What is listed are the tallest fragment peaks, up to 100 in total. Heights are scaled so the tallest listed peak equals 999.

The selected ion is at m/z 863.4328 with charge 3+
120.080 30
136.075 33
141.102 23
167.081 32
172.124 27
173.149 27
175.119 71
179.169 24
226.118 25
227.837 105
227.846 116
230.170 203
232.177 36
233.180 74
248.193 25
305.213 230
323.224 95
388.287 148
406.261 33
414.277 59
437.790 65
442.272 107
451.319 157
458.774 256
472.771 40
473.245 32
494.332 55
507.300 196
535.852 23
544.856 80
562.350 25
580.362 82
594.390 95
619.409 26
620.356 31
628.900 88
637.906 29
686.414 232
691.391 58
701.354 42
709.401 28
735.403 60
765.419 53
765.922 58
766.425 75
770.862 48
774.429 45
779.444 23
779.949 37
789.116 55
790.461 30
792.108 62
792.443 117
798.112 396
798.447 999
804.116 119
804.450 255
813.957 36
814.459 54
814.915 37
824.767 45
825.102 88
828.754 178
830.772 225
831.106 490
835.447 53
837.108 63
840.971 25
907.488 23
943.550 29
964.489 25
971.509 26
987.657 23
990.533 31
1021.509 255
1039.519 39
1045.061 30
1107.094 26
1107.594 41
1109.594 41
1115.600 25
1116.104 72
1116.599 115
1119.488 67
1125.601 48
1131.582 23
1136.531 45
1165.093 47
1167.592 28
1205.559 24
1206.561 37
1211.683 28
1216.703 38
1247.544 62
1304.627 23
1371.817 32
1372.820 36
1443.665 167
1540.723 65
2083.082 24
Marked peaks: {"tag ion": 305.213, "a1+": 414.277, "b2++": 437.790, "b1+": 442.272, "y1+": 451.319, "b3++": 494.332, "b4-H2O++": 535.852, "b4++": 544.856, "y2-H2O+": 562.350, "y2+": 580.362, "b5++": 594.390, "b6-H3PO4++": 628.900, "b7-H3PO4++": 686.414, "y3-H2O+": 691.391, "y3+": 709.401, "b7++": 735.403, "y4+": 766.425, "b9-H3PO4++": 779.444, "b9-H3PO4++ 13C": 779.949, "prec-H3PO4+++": 830.772, "prec-H3PO4+++ 13C": 831.106, "y5-H3PO4+": 835.447, "y6-H3PO4+": 964.489, "b3+": 987.657, "y7-H3PO4+": 1021.509, "y7+": 1119.488, "y8-H3PO4+": 1136.531, "b7-H3PO4+": 1371.817, "b7-H3PO4+ 13C": 1372.820}
Potential peptides:
1. (tmtpro)-HK(tmtpro)LTVS(ph)DGES(ph)GEEK(tmtpro) (95%)
Modifications: a TMTpro tag on the N-terminus, a TMTpro tag on K2, phosphorylation on S6, phosphorylation on S10 and a TMTpro tag on K14 | Molecular formula: C86[13C]21H179N21[15N]6O41P2 | Calculated mass: 2587.2754 Da | Precursor error: +0.5 ppm | Cleavages seen: 10 of 13 | From protein: Transcriptional regulator ATRX (ATRX, P46100) | Location: 1343-1356 | Measured neutral mass: 2587.277 Da | Order not shown by the fragments: S6-D7, G8-S10

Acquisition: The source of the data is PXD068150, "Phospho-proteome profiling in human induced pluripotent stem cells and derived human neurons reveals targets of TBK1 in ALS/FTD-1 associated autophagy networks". The sample originates from Homo sapiens. Sample details: method: TMTpro 18-plex, Orbitrap HCD MS2. The proteins had been digested by trypsin. MS/MS fragmentation: HCD.